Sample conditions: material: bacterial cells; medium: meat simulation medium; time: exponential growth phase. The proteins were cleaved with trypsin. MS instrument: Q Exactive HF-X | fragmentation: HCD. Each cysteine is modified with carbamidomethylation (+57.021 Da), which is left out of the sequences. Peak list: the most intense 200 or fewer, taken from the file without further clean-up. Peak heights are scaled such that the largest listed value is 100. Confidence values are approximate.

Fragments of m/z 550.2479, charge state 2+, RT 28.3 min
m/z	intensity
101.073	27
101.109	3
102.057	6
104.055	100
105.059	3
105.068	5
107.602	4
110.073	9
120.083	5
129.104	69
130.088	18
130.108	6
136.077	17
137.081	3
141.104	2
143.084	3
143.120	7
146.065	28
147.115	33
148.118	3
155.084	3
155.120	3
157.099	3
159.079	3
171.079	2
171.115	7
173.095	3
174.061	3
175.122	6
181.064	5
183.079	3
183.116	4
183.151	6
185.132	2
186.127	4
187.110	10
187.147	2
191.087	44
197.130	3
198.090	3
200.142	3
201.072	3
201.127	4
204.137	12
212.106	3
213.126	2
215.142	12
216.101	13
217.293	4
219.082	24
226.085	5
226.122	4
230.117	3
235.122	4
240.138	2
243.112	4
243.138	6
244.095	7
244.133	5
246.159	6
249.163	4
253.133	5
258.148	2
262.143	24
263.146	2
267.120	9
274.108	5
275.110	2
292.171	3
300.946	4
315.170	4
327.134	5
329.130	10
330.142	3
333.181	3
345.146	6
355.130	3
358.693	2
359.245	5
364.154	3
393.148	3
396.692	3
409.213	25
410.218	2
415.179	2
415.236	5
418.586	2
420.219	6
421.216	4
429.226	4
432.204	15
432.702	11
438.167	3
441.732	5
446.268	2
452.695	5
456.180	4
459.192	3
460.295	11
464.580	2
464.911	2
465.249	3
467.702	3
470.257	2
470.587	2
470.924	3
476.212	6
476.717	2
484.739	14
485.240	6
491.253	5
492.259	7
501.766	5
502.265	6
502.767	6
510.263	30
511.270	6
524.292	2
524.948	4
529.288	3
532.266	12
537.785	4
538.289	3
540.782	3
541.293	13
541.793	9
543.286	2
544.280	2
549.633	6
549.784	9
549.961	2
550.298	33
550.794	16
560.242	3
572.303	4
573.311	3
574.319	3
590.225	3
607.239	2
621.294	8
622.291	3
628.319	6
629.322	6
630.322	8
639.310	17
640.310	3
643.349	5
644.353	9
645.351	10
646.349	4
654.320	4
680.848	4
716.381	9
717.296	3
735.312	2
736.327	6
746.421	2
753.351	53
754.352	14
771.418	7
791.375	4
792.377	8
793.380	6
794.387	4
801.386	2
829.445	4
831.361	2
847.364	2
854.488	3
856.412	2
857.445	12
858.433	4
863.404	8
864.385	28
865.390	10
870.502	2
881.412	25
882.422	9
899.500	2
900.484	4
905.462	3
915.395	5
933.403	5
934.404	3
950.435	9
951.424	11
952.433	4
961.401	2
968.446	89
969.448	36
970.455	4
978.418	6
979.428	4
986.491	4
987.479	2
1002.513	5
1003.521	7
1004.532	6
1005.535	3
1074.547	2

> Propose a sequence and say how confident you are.
MSQNETFDK (high, 99%)

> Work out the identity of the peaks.
104.055: imm M, 968.446: y8, 129.104: y1-H2O, 753.351: y6, 191.087: a2, 969.448: y8 13C, 147.115: y1, 510.263: y4, 864.385: y7-NH3, 101.073: imm Q, 881.412: y7, 409.213: y3, 262.143: y2, 219.082: b2, 130.088: y1-NH3, 639.310: y5, 432.204: y7-H2O²⁺, 754.352: y6 13C, 216.101: int SQ, 432.702: y7-H2O²⁺ 13C, 951.424: y8-NH3, 329.130: b3-H2O, 865.390: y7-NH3 13C, 882.422: y7 13C, 950.435: y8-H2O, 621.294: y5-H2O, 863.404: y7-H2O, 244.095: int NE, 511.270: y4 13C, 130.108: y1-H2O 13C, 476.212: y8-NH3²⁺, 736.327: y6-NH3, 345.146: int NET, 102.057: imm E, 226.085: int NE-H2O, 327.134: int NET-H2O, 120.083: imm F, 244.133: y2-H2O, 243.112: int QN, 970.455: y8 13C2, 952.433: y8-NH3 13C, 101.109: imm K, 640.310: y5 13C, 198.090: int SQ-H2O, 201.072: b2-H2O, 459.192: int SQNE, 364.154: int TFD, 148.118: y1 13C, 105.059: imm M 13C, 330.142: int SQN, 263.146: y2 13C, 476.717: y8-NH3²⁺ 13C, 410.218: y3 13C

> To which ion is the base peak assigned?
The m/z 104.055 peak is imm M, meaning the immonium ion of methionine.